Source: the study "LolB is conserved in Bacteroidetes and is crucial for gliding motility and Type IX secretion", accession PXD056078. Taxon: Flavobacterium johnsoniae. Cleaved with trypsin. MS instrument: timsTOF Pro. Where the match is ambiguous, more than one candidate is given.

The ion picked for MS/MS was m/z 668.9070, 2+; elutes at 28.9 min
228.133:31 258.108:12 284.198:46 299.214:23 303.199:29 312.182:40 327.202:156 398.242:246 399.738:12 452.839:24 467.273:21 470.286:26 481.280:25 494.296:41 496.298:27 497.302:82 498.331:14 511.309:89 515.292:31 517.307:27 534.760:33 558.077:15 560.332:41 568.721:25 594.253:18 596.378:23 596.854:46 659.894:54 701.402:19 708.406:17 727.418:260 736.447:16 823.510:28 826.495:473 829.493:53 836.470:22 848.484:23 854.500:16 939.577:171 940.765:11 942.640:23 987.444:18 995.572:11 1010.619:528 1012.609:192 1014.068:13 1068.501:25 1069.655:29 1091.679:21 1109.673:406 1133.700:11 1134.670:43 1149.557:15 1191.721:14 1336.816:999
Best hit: NIVAIVGRPNVGK
Estimated probability: 99%
Runners-up: none close
Elemental formula: C59H105N19O16
Monoisotopic mass: 1335.7987 Da
Mass error: +0.6 ppm
Share of listed intensity explained: 55%
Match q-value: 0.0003
Protein: GTPase Der (der, A5FIR0)
Residues: 4-16
Organism: Flavobacterium johnsoniae
Specificity: one end was not made by the enzyme
Order taken from the database: N1-I2, G7-R8, P9-N10, G12-K13
Interpreted peaks:
303.199 y(3)
727.418 y(7)
826.495 y(8)
939.577 y(9)
470.286 y(9)++
1010.619 y(10)
1109.673 y(11)
228.133 b(2)
327.202 b(3)
398.242 b(4)
823.510 b(8)
1133.700 b(11)
497.302 y(10)-NH3++
494.296 b(5)-NH3
659.894 prec-H2O++
284.198 internal IVA
467.273 internal RPNV